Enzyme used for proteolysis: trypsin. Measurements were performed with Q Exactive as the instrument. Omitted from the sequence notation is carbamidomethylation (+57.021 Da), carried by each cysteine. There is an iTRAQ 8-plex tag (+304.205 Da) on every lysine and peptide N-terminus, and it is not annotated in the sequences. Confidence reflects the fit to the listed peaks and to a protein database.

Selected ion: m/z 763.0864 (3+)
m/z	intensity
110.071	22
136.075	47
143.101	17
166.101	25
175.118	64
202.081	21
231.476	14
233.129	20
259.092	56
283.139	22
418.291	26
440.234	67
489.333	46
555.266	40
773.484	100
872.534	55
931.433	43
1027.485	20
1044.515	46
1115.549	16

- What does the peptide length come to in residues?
  20 residues in total.

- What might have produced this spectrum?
  1) LAVAGGVVNSALYNVDAGHR (prob. 99%)

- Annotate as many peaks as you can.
  175.118 (y1), 440.234 (y4), 555.266 (y5), 931.433 (y8), 1044.515 (y9), 1115.549 (y10), 418.291 (b1), 489.333 (b2), 773.484 (b6), 872.534 (b7), 1027.485 (y9-NH3), 202.081 (int. NS), 110.071 (immonium H), 136.075 (immonium Y)

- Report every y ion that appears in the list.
  y1, y4, y5, y8, y9 and y10.